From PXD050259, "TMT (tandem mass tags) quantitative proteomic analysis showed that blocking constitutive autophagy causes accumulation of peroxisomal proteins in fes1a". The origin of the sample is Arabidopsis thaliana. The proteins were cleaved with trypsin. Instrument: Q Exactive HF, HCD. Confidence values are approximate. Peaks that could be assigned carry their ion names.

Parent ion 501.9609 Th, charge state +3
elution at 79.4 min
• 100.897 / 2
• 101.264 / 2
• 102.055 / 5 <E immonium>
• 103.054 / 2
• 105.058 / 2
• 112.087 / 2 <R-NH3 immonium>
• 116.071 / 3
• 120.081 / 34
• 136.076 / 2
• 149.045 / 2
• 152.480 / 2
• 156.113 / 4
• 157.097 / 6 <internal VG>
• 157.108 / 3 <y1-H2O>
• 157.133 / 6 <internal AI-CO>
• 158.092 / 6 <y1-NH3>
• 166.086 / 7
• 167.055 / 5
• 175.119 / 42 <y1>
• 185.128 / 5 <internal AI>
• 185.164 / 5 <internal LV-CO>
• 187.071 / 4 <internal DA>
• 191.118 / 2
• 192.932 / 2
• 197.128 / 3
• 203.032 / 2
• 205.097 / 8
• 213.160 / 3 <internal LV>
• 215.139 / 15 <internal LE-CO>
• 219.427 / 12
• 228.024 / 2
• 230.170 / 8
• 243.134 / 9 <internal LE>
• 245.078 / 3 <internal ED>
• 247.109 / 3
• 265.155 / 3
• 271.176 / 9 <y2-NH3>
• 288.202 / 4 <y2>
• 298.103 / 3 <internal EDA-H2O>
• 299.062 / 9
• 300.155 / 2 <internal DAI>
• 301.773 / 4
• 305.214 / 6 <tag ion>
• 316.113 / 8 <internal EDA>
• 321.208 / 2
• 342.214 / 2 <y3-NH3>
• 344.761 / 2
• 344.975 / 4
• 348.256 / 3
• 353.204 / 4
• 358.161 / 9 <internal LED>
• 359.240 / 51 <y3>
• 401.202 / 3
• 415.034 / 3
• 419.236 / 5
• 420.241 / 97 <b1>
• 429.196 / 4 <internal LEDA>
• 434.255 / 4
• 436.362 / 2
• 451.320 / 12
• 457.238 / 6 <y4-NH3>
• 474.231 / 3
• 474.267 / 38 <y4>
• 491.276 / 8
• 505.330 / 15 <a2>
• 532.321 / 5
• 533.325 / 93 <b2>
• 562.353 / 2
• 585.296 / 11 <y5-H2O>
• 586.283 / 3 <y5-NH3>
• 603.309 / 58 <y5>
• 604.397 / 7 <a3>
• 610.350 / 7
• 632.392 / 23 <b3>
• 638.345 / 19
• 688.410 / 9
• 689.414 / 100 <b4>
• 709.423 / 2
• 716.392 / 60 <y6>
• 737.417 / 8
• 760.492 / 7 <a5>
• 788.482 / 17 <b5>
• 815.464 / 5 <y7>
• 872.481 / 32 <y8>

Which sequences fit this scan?
[TMTpro]-DLVGVLEDAIR
Est. probability: 0.99

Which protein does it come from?
Chaperonin 60 subunit beta 1, chloroplastic (CPN60B1, P21240), residues 286 to 296; the same sequence is also encoded elsewhere (other genes: 3).

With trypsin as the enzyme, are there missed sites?
None.

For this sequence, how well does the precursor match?
The expected m/z is 501.9616, making the error -1.3 ppm.